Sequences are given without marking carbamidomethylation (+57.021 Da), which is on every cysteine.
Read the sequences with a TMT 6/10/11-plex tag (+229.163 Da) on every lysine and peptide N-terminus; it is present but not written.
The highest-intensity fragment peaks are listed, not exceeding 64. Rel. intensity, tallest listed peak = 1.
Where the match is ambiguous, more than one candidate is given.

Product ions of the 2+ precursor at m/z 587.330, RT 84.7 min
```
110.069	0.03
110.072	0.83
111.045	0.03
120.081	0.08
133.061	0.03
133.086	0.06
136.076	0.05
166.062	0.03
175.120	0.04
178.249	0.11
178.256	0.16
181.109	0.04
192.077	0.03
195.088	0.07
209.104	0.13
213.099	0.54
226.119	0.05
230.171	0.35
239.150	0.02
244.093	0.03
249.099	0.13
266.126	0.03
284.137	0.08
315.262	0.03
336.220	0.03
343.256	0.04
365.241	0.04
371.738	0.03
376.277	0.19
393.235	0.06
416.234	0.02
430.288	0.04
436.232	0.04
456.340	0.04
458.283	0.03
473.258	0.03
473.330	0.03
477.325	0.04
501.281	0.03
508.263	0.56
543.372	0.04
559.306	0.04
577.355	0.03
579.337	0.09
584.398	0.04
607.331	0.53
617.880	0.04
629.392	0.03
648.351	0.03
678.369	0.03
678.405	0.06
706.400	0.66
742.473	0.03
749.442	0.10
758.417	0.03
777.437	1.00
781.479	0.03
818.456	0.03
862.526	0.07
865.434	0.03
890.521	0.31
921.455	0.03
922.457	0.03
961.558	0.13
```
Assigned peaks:
213.10  y2
284.14  y3
393.24  b1
508.26  b2
607.33  b3
706.40  b4
777.44  b5
890.52  b6
961.56  b7
195.09  y2-H2O
266.13  y3-H2O
365.24  a1
579.34  a3
678.41  a4
749.44  a5
862.53  a6
181.11  int AH-CO
209.10  int AH
110.07  immonium H
136.08  immonium Y
230.17  tag ion
Proposed sequence: YDVVALAHG
Match confidence: 99%
Modified residues: only the fixed ones
Chemical formula: C51[13C]4H85N12[15N]O15
Backbone bonds with an ion: 7 of 8
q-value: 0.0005
From protein: Small ribosomal subunit protein uS9 (rpsI, B8FW05)
Location: 62-70
Taxon: Desulfitobacterium hafniense
Neutral mass: 1172.645 Da
Peptide ends: one end was not made by the enzyme

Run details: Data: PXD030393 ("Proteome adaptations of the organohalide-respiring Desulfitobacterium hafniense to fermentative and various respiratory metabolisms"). Sample organism: Desulfitobacterium hafniense DCB-2. The sample: strain: DCB-2; material: cells; extract: OFF-Gel peptide fraction; fraction: 04. The protein sample was treated with trypsin for digestion. MS instrument: Orbitrap Fusion Lumos | fragmentation: HCD.